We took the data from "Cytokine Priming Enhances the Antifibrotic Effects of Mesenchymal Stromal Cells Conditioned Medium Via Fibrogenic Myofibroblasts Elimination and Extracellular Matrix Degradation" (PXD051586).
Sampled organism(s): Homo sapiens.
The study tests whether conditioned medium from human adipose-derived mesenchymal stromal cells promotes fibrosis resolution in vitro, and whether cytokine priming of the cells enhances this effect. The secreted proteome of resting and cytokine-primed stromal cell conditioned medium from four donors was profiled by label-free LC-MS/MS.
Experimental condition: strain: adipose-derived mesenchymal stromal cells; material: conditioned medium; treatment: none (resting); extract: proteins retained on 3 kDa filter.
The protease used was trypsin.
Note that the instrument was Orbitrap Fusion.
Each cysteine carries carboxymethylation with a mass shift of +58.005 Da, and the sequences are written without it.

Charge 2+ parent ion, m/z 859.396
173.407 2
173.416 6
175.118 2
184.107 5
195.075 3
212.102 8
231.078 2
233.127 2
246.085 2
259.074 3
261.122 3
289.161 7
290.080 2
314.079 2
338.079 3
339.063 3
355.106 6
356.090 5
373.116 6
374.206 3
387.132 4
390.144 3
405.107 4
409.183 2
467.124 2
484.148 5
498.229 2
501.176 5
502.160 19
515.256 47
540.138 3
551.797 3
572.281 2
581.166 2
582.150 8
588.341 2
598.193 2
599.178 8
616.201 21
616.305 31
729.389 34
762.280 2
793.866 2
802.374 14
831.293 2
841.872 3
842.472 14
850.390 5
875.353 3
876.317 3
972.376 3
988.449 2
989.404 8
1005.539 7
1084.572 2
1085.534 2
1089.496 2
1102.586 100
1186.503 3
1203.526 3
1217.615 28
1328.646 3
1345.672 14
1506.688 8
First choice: NPCQDPYILTPENR [very high, 99%]
Modifications: only the fixed ones
Chemical formula: C73H112N20O26S
Matched intensity: 89%
Cleavages seen: 12 of 13
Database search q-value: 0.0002
Protein: EGF-containing fibulin-like extracellular matrix protein 1 (EFEMP1, Q12805)
Location: 363-376
Species: Homo sapiens
Measured neutral mass: 1716.777 Da
Stretches of unproven order: P11-E12
Peak identities: 175.118 -> y1 | 184.107 -> a2 | 195.075 -> b2-NH3 | 212.102 -> b2 | 231.078 -> internal PC-CO | 233.127 -> internal PY-CO | 259.074 -> internal PC | 261.122 -> internal PY | 289.161 -> y2 | 290.080 -> internal CQ | 355.106 -> b3-H2O | 356.090 -> b3-NH3 | 373.116 -> b3 | 374.206 -> internal PYI | 387.132 -> internal PCQ | 405.107 -> internal CQD | 484.148 -> b4-NH3 | 498.229 -> y4-NH3 | 501.176 -> b4 | 502.160 -> internal PCQD | 515.256 -> y4 | 551.797 -> y9^2 | 588.341 -> internal PYILT | 598.193 -> b5-H2O | 599.178 -> b5-NH3 | 616.201 -> b5 | 616.305 -> y5 | 729.389 -> y6 | 762.280 -> internal PCQDPY | 793.866 -> y13-NH3^2 | 802.374 -> y13^2 | 842.472 -> y7 | 850.390 -> precursor-H2O^2 | 876.317 -> b7 | 972.376 -> b8-NH3 | 989.404 -> b8 | 1005.539 -> y8 | 1084.572 -> y9-H2O | 1102.586 -> y9 | 1186.503 -> b10-NH3 | 1203.526 -> b10 | 1217.615 -> y10 | 1328.646 -> y11-NH3 | 1345.672 -> y11 | 1506.688 -> y12